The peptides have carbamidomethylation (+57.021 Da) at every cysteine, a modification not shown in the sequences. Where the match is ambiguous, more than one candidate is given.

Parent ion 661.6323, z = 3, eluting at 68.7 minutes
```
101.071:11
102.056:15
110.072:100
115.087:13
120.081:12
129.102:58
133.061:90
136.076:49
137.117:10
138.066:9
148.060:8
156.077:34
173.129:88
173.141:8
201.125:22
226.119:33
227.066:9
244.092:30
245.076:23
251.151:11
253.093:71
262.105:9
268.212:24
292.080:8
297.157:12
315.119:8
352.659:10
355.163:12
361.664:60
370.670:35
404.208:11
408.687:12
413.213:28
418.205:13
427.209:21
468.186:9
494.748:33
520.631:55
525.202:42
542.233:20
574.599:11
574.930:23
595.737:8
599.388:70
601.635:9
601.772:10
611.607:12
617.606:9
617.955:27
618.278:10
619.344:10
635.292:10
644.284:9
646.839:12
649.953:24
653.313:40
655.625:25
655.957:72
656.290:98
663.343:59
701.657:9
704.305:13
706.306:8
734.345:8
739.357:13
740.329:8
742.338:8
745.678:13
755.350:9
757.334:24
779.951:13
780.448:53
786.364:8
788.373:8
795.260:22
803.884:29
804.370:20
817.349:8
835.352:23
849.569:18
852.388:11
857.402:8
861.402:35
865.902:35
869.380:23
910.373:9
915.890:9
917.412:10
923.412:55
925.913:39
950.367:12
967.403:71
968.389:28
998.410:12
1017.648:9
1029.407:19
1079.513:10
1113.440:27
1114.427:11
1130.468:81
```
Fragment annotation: 133.06 -> y1 +N, 262.11 -> y2 +E, 910.37 -> y7, 967.40 -> y8 +G, 1130.47 -> y9 +Y, 865.90 -> y16²⁺, 923.41 -> y17²⁺ +N(deam), 253.09 -> b2 +HN(deam), 468.19 -> b5 +GTG, 525.20 -> b6 +G, 653.31 -> b7 +K, 740.33 -> b8 +S, 370.67 -> b8²⁺, 427.21 -> b9²⁺ +I, 601.77 -> b12²⁺ +YGE, 739.36 -> b14²⁺ +KF, 803.88 -> b15²⁺ +E, 861.40 -> b16²⁺ +D, 925.91 -> b17²⁺ +E, 244.09 -> y2-H2O, 245.08 -> y2-NH3, 950.37 -> y8-NH3, 1113.44 -> y9-NH3, 635.29 -> b7-H2O, 361.66 -> b8-H2O²⁺, 418.21 -> b9-H2O²⁺, 852.39 -> b16-H2O²⁺, 917.41 -> b17-NH3²⁺, 655.63 -> p-H2O³⁺, 655.96 -> p-NH3³⁺, 173.13 -> int(SI-CO), 201.13 -> int(SI), 102.06 -> imm E, 110.07 -> imm H, 120.08 -> imm F, 136.08 -> imm Y, 656.29 -> p-NH3³⁺ iso1
Match: HN(deam)GTGGKSIYGEKFEDEN
Confidence: near certain
Chemical formula: C84H123N23O33
Calculated mass: 1981.8654 Da
Bonds covered: 14 of 17
Protein's organism: Homo sapiens
Measured neutral mass: 1981.875 Da

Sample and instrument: Material from Homo sapiens was analysed. Acquired with HCD fragmentation.